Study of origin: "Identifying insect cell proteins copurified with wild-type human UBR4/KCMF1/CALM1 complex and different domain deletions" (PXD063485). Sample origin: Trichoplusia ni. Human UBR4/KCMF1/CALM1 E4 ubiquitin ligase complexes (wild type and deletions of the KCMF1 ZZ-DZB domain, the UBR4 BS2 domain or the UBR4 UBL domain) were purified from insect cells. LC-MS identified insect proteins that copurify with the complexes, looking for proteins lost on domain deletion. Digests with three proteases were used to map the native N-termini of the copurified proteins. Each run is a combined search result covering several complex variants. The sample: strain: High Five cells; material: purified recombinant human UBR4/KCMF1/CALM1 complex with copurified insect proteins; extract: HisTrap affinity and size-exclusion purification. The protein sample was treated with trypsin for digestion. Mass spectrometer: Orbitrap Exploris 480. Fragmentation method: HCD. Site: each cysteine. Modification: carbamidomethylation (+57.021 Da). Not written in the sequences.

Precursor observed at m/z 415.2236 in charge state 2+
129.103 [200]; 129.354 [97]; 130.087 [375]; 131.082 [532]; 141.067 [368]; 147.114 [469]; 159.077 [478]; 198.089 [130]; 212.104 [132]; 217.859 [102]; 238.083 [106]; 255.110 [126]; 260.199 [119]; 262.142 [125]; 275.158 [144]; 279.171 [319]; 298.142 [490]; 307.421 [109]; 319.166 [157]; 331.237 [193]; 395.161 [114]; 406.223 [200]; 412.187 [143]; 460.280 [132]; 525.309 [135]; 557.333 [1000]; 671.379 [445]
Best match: GTNPEAIK
Confidence: almost certain, 99%
Mods: none
Formula: C35H60N10O13
Monoisotopic mass: 828.4341 Da
Precursor error: -1.8 ppm
Order not fixed by the main ion series: G1-T2
Marked peaks:
129.103 y1-H2O
130.087 y1-NH3
131.082 a2
141.067 b2-H2O
147.114 y1
159.077 b2
212.104 int NP
255.110 b3-H2O
260.199 y2
279.171 y5++
298.142 int PEA
331.237 y3
406.223 parent-H2O++
412.187 int NPEA
460.280 y4
557.333 y5
671.379 y6